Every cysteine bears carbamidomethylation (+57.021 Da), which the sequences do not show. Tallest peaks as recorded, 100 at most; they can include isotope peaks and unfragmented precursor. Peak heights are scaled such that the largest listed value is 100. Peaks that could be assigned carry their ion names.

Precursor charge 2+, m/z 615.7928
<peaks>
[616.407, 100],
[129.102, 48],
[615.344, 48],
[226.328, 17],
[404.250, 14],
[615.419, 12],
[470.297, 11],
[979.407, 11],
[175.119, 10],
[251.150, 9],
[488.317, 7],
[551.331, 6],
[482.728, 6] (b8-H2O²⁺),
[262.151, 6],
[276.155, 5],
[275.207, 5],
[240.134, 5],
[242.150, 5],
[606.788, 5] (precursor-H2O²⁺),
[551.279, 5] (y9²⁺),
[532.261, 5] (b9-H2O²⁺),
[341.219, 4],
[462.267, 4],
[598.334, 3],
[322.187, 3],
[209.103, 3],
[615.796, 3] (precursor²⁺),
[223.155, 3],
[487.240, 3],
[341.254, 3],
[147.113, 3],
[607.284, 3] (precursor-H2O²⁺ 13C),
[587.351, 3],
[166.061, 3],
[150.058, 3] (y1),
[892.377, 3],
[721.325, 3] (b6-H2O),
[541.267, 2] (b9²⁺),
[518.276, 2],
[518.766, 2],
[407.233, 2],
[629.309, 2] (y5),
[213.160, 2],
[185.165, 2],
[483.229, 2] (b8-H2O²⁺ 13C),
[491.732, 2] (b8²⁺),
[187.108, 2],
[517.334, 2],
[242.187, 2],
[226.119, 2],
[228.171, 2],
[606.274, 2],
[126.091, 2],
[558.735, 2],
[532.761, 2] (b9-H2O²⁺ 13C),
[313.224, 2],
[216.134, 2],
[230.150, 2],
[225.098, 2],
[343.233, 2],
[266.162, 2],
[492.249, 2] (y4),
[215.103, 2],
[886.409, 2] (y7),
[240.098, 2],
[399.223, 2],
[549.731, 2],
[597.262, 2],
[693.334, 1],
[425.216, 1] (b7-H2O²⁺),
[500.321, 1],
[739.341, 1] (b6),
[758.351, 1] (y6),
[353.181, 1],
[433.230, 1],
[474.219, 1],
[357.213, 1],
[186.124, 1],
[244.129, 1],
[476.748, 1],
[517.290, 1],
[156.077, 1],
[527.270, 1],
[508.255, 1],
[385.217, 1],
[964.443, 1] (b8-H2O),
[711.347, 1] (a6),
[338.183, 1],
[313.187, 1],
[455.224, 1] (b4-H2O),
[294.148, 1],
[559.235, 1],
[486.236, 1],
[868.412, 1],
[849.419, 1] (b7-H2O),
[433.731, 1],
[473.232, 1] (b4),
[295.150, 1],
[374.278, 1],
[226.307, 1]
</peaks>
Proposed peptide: ESKQEHKDVM, highly likely, 90%
Theoretical neutral mass: 1229.5710 Da; Bond coverage: 7 of 9; Source protein: Glial fibrillary acidic protein (Gfap, P47819); Protein's organism: Rattus norvegicus; Measured neutral mass: 1229.571 Da; Order not fixed by the main ion series: S2-K3, K7-D8

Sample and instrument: This one is from Rattus norvegicus. The study asks how androgen deprivation by orchiectomy changes the visual cortex proteome of male Brown Norway rats. It also tests whether brain-targeted estradiol delivery from DHED prodrug eye drops reverses these changes. The discovery comparison is intact (naive) versus orchiectomized rats, n=5 each; a second set compares orchiectomized rats given DHED or vehicle eye drops for 21 days. Conditions of this sample: strain: Brown Norway; material: visual cortex. Digested with trypsin. Instrument = Orbitrap Exploris 480.